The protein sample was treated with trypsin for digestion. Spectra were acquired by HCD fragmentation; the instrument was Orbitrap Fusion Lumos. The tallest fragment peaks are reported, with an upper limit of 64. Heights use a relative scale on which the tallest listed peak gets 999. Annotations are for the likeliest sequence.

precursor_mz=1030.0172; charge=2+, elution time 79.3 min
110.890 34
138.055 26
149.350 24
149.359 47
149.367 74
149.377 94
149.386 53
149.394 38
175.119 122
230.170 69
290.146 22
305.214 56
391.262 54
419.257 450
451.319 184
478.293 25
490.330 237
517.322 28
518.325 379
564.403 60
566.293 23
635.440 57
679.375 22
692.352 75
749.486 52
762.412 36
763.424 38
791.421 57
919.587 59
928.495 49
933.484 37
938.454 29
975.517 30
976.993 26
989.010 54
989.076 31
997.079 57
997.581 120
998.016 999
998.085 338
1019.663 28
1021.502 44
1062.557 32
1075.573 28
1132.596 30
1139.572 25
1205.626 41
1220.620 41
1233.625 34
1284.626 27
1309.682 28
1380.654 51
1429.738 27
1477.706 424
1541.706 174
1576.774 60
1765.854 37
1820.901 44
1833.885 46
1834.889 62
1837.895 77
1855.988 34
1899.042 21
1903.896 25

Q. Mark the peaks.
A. 175.119: y1 | 290.146: y2 | 305.214: tag ion | 391.262: a1 | 419.257: b1 | 490.330: a2 | 518.325: b2 | 566.293: y4 | 679.375: y5 | 762.412: y6-CH4SO | 933.484: b6 | 998.016: parent-CH4SO++ | 1021.502: parent-NH3++ | 1062.557: y10-CH4SO | 1205.626: a10 | 1220.620: y12-CH4SO | 1233.625: b10 | 1284.626: y12 | 1380.654: b11 | 1429.738: b12-CH4SO | 1477.706: y14-CH4SO | 1541.706: y14 | 1576.774: y15-CH4SO

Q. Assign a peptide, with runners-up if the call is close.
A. (tmtpro)-NVPC(cam)GTSGGVM(ox)IYIDR (prob. 99%)

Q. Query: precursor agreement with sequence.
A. The computed m/z is 1030.0172; the error is therefore 0.0 ppm.

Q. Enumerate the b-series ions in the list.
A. b1, b2, b6, b10 and b11.